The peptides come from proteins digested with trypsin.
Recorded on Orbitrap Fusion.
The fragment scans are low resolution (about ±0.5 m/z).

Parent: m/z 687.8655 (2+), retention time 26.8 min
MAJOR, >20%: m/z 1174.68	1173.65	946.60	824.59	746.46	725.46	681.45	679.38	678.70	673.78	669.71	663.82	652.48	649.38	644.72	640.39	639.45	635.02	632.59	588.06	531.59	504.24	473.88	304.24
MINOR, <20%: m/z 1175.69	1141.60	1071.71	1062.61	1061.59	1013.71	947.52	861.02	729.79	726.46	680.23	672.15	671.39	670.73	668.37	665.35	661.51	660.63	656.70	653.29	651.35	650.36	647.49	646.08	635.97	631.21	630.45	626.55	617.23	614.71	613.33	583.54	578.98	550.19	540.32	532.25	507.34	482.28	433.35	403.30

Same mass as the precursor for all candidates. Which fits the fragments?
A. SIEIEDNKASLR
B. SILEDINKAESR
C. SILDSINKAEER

Choice C, SILDSINKAEER.

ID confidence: 99%
Annotated peaks:
ion	m/z
y(2)	304.24
y(3)	433.35
y(4)	504.24
y(6)	746.46
y(8)	946.60
y(8)++	473.88
y(9)	1061.59
y(9)++	531.59
y(10)	1174.68
y(10)++	588.06
y(11)++	644.72
b(10)	1071.71
b(7)-H2O	725.46
prec-H2O++	678.70
y(8) iso1	947.52
y(9) iso1	1062.61
y(10) iso1	1175.69